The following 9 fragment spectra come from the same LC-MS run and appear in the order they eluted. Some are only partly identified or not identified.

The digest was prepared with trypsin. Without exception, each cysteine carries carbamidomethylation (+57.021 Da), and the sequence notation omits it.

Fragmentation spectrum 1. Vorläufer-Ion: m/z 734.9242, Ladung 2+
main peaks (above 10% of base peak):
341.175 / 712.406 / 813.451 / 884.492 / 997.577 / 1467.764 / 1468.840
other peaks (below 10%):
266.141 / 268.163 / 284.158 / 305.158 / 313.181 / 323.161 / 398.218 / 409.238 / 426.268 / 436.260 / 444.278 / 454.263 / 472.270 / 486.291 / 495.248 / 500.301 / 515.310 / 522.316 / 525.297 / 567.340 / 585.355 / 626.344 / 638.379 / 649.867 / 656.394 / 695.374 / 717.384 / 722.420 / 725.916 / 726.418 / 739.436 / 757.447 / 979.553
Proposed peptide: GISTILATPSGARPK (90%)
Fragment matches: [(1468.840, "parent"), (712.406, "y7"), (884.492, "y9"), (997.577, "y10"), (813.451, "y8"), (341.175, "b4-H2O"), (472.270, "b5"), (454.263, "b5-H2O"), (656.394, "b7"), (649.867, "y13++"), (757.447, "b8"), (726.418, "parent-NH3++"), (444.278, "a5"), (725.916, "parent-H2O++"), (979.553, "y10-H2O"), (585.355, "b6"), (638.379, "b7-H2O"), (739.436, "b8-H2O"), (398.218, "y8-H2O++"), (567.340, "b6-H2O"), (695.374, "y7-NH3")]

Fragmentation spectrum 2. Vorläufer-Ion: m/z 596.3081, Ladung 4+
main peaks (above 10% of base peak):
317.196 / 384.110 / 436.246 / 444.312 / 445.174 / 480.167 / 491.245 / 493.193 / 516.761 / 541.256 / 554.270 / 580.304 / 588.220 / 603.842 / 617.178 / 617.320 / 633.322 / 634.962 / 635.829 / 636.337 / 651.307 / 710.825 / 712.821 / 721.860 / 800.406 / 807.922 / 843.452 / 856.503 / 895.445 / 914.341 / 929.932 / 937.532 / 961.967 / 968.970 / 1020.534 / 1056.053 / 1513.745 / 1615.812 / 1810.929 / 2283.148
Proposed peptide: VSEQKPVTAGDLHAEGAM[+15.9949]TALLK (90%)
Fragment matches: [(1810.929, "y18"), (2283.148, "y22"), (1513.745, "y15"), (1020.534, "y10"), (807.922, "y16++"), (541.256, "internal PVTAGD"), (636.337, "y12++ iso1"), (444.312, "y4"), (603.842, "y12-CH4SO++"), (635.829, "y12++"), (721.860, "y14++")]

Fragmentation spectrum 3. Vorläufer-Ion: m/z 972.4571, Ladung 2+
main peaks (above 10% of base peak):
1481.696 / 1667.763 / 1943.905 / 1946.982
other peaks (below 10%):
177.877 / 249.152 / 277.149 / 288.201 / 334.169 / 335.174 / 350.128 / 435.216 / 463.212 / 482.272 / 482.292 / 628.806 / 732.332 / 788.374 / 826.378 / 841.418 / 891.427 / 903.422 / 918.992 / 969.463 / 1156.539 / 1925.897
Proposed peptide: YIGEPEVWEETEGHIR (90%)
Fragment matches: [(1943.905, "parent"), (1667.763, "y14"), (1481.696, "y12"), (463.212, "b4"), (788.374, "b7"), (1156.539, "y9"), (841.418, "y7"), (288.201, "y2"), (482.292, "y4")]

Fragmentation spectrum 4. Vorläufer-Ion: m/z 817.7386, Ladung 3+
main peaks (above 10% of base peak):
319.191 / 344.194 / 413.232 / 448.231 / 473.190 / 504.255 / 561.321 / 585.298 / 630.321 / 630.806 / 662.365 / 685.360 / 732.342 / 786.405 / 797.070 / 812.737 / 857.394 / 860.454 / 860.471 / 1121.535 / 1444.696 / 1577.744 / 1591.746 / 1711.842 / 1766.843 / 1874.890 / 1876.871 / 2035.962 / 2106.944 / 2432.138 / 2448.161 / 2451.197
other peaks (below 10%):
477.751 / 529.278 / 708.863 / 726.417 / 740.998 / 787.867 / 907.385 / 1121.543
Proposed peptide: MLVANGVTSVTEGANM[+15.9949]PTTLEATK (90%)
Fragment matches: [(860.471, "y8"), (2451.197, "parent"), (1591.746, "b16"), (685.360, "b7"), (1444.696, "b15"), (448.231, "y4"), (344.194, "b3"), (504.255, "y9++"), (561.321, "y5"), (662.365, "y6"), (1766.843, "y17"), (319.191, "y3"), (786.405, "b8"), (529.278, "b5"), (1121.543, "y10")]

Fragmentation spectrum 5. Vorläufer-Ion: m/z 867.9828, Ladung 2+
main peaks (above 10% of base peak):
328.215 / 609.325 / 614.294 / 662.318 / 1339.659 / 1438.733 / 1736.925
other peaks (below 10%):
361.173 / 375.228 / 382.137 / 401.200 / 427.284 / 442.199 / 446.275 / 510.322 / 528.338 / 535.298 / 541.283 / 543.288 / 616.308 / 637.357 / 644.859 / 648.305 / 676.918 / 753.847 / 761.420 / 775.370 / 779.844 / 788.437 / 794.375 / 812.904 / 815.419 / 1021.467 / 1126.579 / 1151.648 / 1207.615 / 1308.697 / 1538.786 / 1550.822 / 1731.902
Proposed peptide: TLIVTGSGNVAIYAVEK (90%)
Fragment matches: [(609.325, "y5"), (427.284, "b4"), (1207.615, "y12"), (510.322, "b5-H2O"), (1308.697, "y13"), (375.228, "y3"), (528.338, "b5")]

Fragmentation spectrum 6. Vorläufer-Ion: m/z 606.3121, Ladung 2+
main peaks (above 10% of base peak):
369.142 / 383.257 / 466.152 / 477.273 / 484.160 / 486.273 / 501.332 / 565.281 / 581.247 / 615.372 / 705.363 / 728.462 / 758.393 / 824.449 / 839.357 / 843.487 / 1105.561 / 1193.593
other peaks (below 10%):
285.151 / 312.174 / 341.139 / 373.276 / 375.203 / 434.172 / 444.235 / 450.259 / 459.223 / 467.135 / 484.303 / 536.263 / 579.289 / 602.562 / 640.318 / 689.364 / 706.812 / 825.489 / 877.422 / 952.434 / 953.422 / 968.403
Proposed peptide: [-17.0265]-QEQDLNQLLK (99%)
Fragment matches: [(615.372, "y5"), (369.142, "b3"), (484.160, "b4"), (501.332, "y4"), (843.487, "y7"), (486.273, "y8++"), (839.357, "b7"), (728.462, "y6"), (466.152, "b4-H2O"), (477.273, "y8-H2O++"), (373.276, "y3"), (952.434, "b8"), (341.139, "a3"), (467.135, "b4-NH3"), (484.303, "y4-NH3"), (825.489, "y7-H2O")]

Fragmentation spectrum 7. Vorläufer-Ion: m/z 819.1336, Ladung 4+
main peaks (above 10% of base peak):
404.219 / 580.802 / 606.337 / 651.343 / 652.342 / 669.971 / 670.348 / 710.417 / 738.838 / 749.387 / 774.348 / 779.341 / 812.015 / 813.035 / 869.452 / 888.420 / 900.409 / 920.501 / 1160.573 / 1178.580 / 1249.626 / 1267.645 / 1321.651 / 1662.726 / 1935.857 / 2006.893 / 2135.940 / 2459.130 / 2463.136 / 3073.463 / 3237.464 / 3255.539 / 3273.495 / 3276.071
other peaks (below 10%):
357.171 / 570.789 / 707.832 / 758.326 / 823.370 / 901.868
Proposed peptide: EAGGFLHLINSGAACLDANGEAKDENGNAVMK (90%)
Fragment matches: [(1935.857, "y18"), (2006.893, "y19"), (1662.726, "y16"), (3073.463, "y30"), (1249.626, "b13-H2O"), (1267.645, "b13"), (774.348, "y15++"), (1178.580, "b12-H2O"), (888.420, "y17++"), (1321.651, "b14-NH3"), (920.501, "b9-H2O"), (779.341, "y23+++"), (900.409, "y26+++"), (738.838, "y14++"), (823.370, "y16-NH3++")]

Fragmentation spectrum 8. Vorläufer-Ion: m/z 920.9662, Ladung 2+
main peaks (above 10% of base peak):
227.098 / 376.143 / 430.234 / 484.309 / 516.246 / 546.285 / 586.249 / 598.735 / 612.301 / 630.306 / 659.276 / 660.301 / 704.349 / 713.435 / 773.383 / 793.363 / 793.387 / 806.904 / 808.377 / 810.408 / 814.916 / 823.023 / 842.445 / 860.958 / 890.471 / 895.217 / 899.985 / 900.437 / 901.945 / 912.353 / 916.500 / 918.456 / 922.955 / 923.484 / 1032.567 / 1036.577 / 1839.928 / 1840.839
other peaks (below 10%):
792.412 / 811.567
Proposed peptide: IDVESNFILTYGENVK (90%)
Fragment matches: [(546.285, "y5"), (923.484, "y8"), (918.456, "b8"), (1036.577, "y9"), (810.408, "y7"), (793.363, "y7-NH3"), (900.437, "b8-H2O"), (806.904, "y14++")]

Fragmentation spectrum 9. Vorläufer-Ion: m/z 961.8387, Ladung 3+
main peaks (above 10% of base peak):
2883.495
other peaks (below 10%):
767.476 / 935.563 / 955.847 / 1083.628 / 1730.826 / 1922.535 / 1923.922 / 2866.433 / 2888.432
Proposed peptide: [-17.0265]-QQLDHFEVPESAPVGIAFPAPIKPGQK (60%) / anything else (40%)
Fragment matches: [(2883.495, "parent"), (935.563, "y9"), (767.476, "y7"), (1730.826, "b16"), (955.847, "parent-H2O+++")]